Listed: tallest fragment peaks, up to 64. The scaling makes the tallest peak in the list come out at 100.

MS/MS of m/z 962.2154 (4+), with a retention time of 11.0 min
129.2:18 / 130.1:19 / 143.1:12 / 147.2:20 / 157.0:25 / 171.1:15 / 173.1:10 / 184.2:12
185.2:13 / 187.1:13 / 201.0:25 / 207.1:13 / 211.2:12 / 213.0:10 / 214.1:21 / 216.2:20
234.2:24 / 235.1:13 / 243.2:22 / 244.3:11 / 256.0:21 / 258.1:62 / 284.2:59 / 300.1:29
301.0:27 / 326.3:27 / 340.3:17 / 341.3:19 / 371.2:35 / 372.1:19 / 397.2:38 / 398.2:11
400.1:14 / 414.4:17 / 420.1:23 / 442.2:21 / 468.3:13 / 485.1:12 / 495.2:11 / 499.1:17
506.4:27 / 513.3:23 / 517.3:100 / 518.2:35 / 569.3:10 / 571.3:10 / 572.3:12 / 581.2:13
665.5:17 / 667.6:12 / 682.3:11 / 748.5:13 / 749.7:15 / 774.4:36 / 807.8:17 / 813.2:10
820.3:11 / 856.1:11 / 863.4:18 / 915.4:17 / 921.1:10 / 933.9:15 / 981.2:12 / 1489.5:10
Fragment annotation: 147.2 = y1 | 234.2 = y2 | 420.1 = y3 | 517.3 = y4 | 774.4 = y7 | 665.5 = y12^2 | 1489.5 = y29^2 | 171.1 = b2 | 300.1 = b3 | 371.2 = b4 | 442.2 = b5 | 513.3 = b6 | 130.1 = y1-NH3 | 216.2 = y2-H2O | 495.2 = b6-H2O | 143.1 = a2 | 518.2 = y4 isotope
Putative peptide: LGEAAALENNTGSEATGPSRPLPDAPHGVM[Oxidation]DSGLPWSK, probability 90%
Monoisotopic mass: 3844.8326 Da
Precursor error: -0.0 ppm
Measured neutral mass: 3844.832 Da

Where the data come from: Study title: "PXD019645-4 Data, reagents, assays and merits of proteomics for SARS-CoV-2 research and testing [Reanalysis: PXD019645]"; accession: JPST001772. Protein digestion was performed with trypsin. Which instrument? Orbitrap Fusion Lumos. Expect fragment mass errors of up to 0.5 m/z.